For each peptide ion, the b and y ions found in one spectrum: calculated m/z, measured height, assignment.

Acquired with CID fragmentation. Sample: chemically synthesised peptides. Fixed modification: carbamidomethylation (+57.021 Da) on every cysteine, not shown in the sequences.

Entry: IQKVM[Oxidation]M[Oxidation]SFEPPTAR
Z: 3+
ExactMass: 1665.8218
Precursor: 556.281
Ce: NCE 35
m/z	rel. int.	annotation
174.106	0.2	y3++
175.119	3.2	y1+
222.632	3.0	y4++
235.160	1.8	b4++
242.150	9.3	b2+
246.156	1.1	y2+
271.158	31.1	y5++
308.678	0.5	b5++
335.680	0.5	y6++
347.204	2.7	y3+
370.245	1.3	b3+
382.196	3.3	b6++
409.214	1.5	y7++
425.712	5.5	b7++
444.257	16.9	y4+
469.313	3.5	b4+
499.246	10.5	b8++
526.247	4.0	y9++
541.309	100.0	y5+
563.767	3.5	b9++
599.765	3.8	y10++
612.294	4.9	b10++
616.349	4.1	b5+
649.299	4.5	y11++
660.820	0.8	b11++
670.352	31.0	y6+
711.344	0.6	b12++
713.347	62.3	y12++
746.862	1.9	b13++
763.384	1.9	b6+
777.376	21.8	y13++
817.420	5.8	y7+
850.416	2.3	b7+
904.452	2.0	y8+
997.485	3.7	b8+
1051.488	0.3	y9+
1126.527	10.4	b9+
1297.592	0.1	y11+

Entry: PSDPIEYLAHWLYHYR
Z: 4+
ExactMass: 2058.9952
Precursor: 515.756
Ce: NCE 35
m/z	rel. int.	annotation
159.085	1.2	y3+++
175.119	1.3	y1+
185.092	4.3	b2+
213.440	1.3	y4+++
238.124	2.4	y3++
251.134	0.6	y5+++
300.119	20.8	b3+
313.161	0.6	y6+++
338.182	8.3	y2+
358.847	6.1	y7+++
376.198	2.0	y5++
382.526	3.4	y8+++
397.172	20.4	b4+
420.221	10.0	y9+++
469.238	11.1	y6++
474.575	63.8	y10+++
510.256	13.2	b5+
537.767	29.3	y7++
555.284	4.1	y12+++
573.286	65.4	y8++
587.635	76.4	y13+++
625.977	27.2	y14+++
629.302	2.1	b15+++
629.828	46.6	y9++
638.305	10.9	y4+
639.298	41.3	b6+
655.314	17.5	b11++
711.359	100.0	y10++
711.856	100.0	b12++
751.389	5.1	y5+
793.388	2.0	b13++
802.362	18.7	b7+
832.423	4.8	y12++
880.949	10.3	y13++
915.446	2.4	b8+
937.468	8.8	y6+
938.462	3.5	y14++
986.483	0.2	b9+
1074.527	0.5	y7+
1123.542	0.9	b10+

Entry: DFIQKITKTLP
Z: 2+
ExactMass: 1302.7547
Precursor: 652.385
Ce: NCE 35
m/z	rel. int.	annotation
229.155	2.2	y2+
263.103	14.2	b2+
280.176	0.1	y5++
330.202	1.0	y3+
373.216	0.1	b6++
376.187	9.5	b3+
423.740	0.4	b7++
458.297	2.8	y4+
464.795	1.0	y8++
487.787	3.1	b8++
504.245	4.1	b4+
521.337	4.5	y9++
538.311	8.8	b9++
559.345	4.7	y5+
594.853	100.0	b10++
594.871	100.0	y10++
632.340	2.9	b5+
672.429	2.4	y6+
745.424	11.7	b6+
800.524	4.1	y7+
846.472	19.8	b7+
928.583	2.3	y8+
974.567	7.0	b8+
1041.667	1.2	y9+
1075.615	4.8	b9+
1188.699	15.3	b10+
1188.735	15.3	y10+

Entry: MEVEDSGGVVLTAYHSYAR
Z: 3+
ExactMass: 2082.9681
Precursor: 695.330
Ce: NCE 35
m/z	rel. int.	annotation
246.156	1.1	y2+
261.090	39.2	b2+
360.159	18.5	b3+
409.219	9.7	y3+
434.209	1.9	y7++
484.733	2.5	y8++
489.201	9.1	b4+
496.251	5.6	y4+
541.275	5.2	y9++
590.809	10.5	y10++
604.228	8.9	b5+
633.310	9.4	y5+
640.343	6.4	y11++
668.854	16.4	y12++
740.881	48.9	y14++
748.282	2.3	b7+
796.374	8.9	y6+
798.394	100.0	y15++
805.303	1.9	b8+
867.411	5.5	y7+
904.372	7.4	b9+
955.435	1.3	b18++
968.458	22.5	y8+
1003.440	1.6	b10+
1081.542	4.2	y9+
1116.524	1.1	b11+
1180.611	2.8	y10+
1217.572	0.3	b12+
1279.679	0.3	y11+
1288.609	0.1	b13+
1336.701	0.2	y12+
1393.722	0.1	y13+
1451.672	0.2	b14+

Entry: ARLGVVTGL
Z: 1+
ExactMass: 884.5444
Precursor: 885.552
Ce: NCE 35
m/z	rel. int.	annotation
290.171	7.4	y3+
341.230	55.1	b3+
389.239	17.8	y4+
398.251	18.7	b4+
488.308	6.2	y5+
497.319	45.8	b5+
545.329	3.1	y6+
596.388	58.9	b6+
658.413	31.8	y7+
697.436	52.7	b7+
754.457	100.0	b8+
814.515	17.2	y8+

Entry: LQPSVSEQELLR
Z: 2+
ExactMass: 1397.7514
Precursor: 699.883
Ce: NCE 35
m/z	rel. int.	annotation
242.150	7.2	b2+
288.203	0.7	y2+
339.203	0.2	b3+
394.219	0.1	y6++
401.287	0.8	y3+
426.235	0.2	b4+
487.269	0.1	y8++
525.303	1.7	b5+
530.330	1.3	y4+
579.312	100.0	y10++
612.335	1.0	b6+
643.341	0.8	y11++
658.388	1.5	y5+
741.378	0.5	b7+
787.431	1.4	y6+
869.436	3.0	b8+
874.463	7.6	y7+
973.531	1.8	y8+
998.479	0.5	b9+
1060.563	1.1	y9+
1111.563	0.8	b10+
1157.616	52.1	y10+
1224.647	0.9	b11+
1285.675	0.1	y11+